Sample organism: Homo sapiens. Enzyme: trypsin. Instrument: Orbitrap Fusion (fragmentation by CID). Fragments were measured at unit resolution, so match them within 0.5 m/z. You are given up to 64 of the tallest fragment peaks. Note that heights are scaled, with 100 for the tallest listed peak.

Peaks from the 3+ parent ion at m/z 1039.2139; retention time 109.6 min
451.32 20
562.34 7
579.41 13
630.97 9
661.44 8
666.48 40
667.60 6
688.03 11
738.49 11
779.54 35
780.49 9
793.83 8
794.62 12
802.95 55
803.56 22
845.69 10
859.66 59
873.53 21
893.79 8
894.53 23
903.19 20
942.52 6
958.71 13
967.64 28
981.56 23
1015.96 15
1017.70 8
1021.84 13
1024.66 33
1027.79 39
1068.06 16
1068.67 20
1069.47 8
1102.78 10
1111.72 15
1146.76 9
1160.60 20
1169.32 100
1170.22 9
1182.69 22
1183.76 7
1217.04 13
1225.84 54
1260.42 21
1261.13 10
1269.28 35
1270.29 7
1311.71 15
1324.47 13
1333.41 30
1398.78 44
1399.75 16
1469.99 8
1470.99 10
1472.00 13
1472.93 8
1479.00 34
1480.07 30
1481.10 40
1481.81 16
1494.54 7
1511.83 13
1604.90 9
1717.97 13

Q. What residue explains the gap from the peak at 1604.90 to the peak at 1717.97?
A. Between the peaks lies a gap of 113.07, matching leucine or isoleucine (L/I), for which the residue mass is 113.08.

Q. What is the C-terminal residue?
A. The residue is lysine (K).

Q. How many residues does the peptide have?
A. 22 amino acid residues.

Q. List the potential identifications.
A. [TMTpro]-RAELVC[Carbamidomethyl]LNNTEISENSSDLSQK[TMTpro] 99%

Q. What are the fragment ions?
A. 1169.32 (b(18)++), 859.66 (b(12)++), 802.95 (b(11)++), 1225.84 (b(19)++), 1398.78 (y(10)), 666.48 (y(3)), 1269.28 (b(20)++), 779.54 (y(4)), 1024.66 (b(15)++), 1333.41 (b(21)++), 967.64 (b(14)++), 894.53 (y(5)), 981.56 (y(6)), 1182.69 (y(8)), 873.53 (b(5)), 451.32 (y(1)), 903.19 (b(13)++), 1068.67 (y(7)), 1068.06 (b(16)++), 1399.75 (y(10) 13C), 1111.72 (b(17)++), 1311.71 (y(9)), 1717.97 (b(12)), 579.41 (y(2)), 1511.83 (y(11)), 958.71 (b(14)-H2O++), 738.49 (b(10)++), 688.03 (b(9)++), 1102.78 (b(17)-H2O++), 780.49 (y(4) 13C), 1146.76 (b(7)), 1604.90 (b(11)), 630.97 (b(8)++), 661.44 (b(3)), 793.83 (b(11)-H2O++), 1183.76 (y(8) 13C), 562.34 (y(2)-NH3), 667.60 (y(3) 13C)

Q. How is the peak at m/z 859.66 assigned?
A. The peak at m/z 859.66 is assigned to b(12)++, which represents the first 12 residues (RAELVCLNNTEI), charge 2+.

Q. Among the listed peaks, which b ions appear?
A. b3, b5, b7, b8, b9, b10, b11, b12, b13, b14, b15, b16, b17, b18, b19, b20 and b21.

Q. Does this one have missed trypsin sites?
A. Yes: after R1 (1 in all).